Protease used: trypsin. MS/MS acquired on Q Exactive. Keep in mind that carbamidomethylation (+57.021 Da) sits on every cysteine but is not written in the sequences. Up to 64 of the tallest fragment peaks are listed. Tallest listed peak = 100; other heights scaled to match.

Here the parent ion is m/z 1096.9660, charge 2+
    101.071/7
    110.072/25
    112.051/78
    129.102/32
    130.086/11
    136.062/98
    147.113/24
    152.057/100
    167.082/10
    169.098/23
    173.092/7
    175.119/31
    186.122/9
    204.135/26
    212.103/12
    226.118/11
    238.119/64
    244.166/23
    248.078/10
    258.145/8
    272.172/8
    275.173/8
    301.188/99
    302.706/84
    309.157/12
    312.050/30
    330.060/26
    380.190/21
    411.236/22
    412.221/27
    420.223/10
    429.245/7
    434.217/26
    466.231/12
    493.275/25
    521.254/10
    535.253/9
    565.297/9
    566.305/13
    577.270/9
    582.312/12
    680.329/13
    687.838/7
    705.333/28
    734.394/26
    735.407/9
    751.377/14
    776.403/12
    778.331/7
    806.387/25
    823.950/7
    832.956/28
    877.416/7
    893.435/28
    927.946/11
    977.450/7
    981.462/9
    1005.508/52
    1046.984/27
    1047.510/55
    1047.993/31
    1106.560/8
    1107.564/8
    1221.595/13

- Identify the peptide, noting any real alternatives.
  AAS(+79.97)PALS(+79.97)DVDTPSSPAHQPGK
Est. probability: 99%
Alternatives: none

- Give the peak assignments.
  101.07 immonium Q, 110.07 immonium H, 129.10 y1-H2O, 130.09 y1-NH3, 147.11 y1, 186.12 y2-H2O, 204.14 y2, 212.10 b3-H3PO4, 301.19 y3, 309.16 b4-H3PO4, 380.19 b5-H3PO4, 411.24 y4-H2O, 412.22 y4-NH3, 429.25 y4, 434.22 int PAHQ, 493.28 b6-H3PO4, 566.31 y5, 577.27 int PSSPAH, 734.39 y7, 893.44 y18-H3PO4 2+, 1005.51 y10, 1047.99 precursor-H3PO4 2+, 1106.56 y11, 1107.56 y11 isotope, 1221.60 y12

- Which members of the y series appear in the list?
  y1, y2, y3, y4, y5, y7, y10, y11 and y12.